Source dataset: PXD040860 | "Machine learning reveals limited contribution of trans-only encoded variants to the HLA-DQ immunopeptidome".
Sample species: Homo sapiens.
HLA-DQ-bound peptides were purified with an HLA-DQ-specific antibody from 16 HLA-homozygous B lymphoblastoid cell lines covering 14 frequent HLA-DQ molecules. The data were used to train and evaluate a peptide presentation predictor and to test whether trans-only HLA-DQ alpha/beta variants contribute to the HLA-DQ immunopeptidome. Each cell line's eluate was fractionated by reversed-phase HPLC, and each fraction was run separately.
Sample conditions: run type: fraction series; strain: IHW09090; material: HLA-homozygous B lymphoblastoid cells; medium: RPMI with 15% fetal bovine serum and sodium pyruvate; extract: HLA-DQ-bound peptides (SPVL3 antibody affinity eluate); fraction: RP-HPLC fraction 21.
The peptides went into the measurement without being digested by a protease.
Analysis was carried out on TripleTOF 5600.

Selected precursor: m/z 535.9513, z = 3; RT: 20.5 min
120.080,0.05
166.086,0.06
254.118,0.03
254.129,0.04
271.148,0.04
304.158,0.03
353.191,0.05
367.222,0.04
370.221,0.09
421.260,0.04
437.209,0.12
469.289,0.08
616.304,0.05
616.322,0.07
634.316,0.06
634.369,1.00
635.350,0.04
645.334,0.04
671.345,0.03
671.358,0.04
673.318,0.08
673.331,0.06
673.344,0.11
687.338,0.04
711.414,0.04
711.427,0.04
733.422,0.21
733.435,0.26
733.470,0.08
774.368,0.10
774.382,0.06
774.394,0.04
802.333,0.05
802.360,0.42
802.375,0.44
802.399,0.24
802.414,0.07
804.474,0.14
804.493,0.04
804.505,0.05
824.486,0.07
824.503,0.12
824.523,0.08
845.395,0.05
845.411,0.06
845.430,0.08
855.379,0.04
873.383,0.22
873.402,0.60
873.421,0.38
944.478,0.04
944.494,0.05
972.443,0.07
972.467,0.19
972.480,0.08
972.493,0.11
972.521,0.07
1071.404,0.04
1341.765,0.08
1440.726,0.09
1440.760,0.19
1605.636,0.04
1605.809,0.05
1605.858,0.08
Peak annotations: y1 166.09 | y3 421.26 | y5 634.37 | y6 733.44 | y6^2+ 367.22 | y7 804.47 | b6 616.30 | b7 673.33 | b8 802.38 | b9 873.40 | b9^2+ 437.21 | b10 972.48 | b13^2+ 671.35 | b14 1440.76 | y9-H2O 972.52 | b9-H2O 855.38 | a7 645.33 | a9 845.41 | a10 944.48 | VNR internal 370.22 | VVNR internal 469.29 | Imm-F 120.08
Peptide: DSRVSAGEAVVNRVF
Confidence: 99%
Formula: C68H112N22O23 | Theoretical neutral mass: 1604.8271 Da | Intensity explained: 48% | Bonds covered: 8 of 14 | Taxon: Homo sapiens | Measured neutral mass: 1604.832 Da